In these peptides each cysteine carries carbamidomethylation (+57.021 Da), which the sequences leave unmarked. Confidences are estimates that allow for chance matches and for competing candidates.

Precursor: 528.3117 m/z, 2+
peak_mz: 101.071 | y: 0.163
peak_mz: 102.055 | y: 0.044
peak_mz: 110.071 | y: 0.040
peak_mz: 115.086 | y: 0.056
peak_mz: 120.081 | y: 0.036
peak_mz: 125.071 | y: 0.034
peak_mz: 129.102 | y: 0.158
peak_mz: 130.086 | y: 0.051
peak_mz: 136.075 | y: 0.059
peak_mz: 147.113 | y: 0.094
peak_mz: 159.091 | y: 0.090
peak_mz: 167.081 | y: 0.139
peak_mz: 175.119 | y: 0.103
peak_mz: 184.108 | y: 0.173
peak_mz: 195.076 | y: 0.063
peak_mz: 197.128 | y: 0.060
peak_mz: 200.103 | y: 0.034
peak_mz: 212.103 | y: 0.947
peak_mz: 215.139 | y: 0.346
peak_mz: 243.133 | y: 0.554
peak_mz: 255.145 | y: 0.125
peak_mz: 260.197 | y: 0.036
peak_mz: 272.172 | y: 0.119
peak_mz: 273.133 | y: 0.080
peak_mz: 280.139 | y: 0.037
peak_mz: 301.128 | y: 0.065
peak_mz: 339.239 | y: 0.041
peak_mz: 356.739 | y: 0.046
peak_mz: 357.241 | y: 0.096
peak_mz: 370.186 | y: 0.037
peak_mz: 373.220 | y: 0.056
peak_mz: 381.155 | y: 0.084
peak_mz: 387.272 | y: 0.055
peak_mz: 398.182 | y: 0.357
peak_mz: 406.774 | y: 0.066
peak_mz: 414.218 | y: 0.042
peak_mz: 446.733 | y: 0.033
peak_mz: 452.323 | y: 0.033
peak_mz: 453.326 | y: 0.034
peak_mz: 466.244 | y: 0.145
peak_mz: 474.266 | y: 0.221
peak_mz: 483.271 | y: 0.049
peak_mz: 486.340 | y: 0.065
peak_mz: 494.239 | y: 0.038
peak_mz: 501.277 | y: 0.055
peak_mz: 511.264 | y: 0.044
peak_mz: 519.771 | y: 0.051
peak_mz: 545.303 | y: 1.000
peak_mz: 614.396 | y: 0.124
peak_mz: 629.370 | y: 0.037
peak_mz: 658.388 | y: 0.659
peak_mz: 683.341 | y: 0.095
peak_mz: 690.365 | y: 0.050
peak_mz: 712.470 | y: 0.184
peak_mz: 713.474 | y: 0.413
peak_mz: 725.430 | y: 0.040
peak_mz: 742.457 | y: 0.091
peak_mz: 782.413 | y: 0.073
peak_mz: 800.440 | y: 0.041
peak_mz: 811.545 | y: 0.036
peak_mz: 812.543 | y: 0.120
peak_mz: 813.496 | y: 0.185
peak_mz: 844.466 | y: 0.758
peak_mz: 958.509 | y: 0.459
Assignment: ELAQQVLVR
P(correct): 0.98
Monoisotopic mass: 1054.6135 Da | Backbone bonds with an ion: 6 of 8 | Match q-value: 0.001 | Neutral mass: 1054.609 Da
Assignments:
m/z 101.071: immonium Q
m/z 102.055: a1
m/z 175.119: y1
m/z 215.139: a2
m/z 243.133: b2
m/z 387.272: y3
m/z 486.340: y4
m/z 614.396: y5
m/z 725.430: y6-NH3
m/z 742.457: y6
m/z 813.496: y7

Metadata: Proteolysis: trypsin. Fragmentation was carried out by HCD, with Orbitrap Exploris 480 as the instrument.